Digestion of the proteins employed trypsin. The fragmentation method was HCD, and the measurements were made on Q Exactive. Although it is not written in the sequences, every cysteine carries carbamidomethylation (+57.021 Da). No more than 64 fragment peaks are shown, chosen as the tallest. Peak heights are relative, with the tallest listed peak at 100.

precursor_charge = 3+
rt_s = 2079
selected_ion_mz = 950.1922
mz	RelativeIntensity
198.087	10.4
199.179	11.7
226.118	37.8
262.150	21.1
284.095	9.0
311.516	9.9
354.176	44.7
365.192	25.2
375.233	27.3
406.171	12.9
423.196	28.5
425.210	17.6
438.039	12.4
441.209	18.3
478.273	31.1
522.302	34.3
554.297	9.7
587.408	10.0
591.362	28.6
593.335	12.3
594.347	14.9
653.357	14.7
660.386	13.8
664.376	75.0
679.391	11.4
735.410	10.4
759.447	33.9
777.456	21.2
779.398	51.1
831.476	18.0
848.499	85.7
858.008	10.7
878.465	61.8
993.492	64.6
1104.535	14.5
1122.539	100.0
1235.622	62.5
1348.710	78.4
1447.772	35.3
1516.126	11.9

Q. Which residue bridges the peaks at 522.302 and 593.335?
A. The gap equals 71.033 and corresponds to alanine (A), which has a residue mass of 71.037.

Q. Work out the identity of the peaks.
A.
226.118,int. PQ
262.150,y2
354.176,int. PQQ
365.192,b3
375.233,y3
425.210,int. APQQ
441.209,int. PQQS
478.273,b4
522.302,y4
591.362,b5
593.335,y5
653.357,int. PQQSLV
660.386,b6-18
664.376,y6
759.447,b7-18
777.456,b7
779.398,y7
831.476,b8-17
848.499,b8
878.465,y8
993.492,y9
1104.535,y10-18
1122.539,y10
1235.622,y11
1348.710,y12
1447.772,y13

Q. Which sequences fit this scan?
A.
  LNHLLSVAPQQSLVLLEDVDAAFLSR, probability 99%

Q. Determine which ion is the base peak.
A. The peak at m/z 1122.539 is the ion y10, which here means the last 10 residues (EDVDAAFLSR), charge 1+.

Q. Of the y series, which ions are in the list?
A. y2, y3, y4, y5, y6, y7, y8, y9, y10, y11, y12 and y13.

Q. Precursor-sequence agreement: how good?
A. m/z calculated: 950.1904. Resulting error: +1.9 ppm.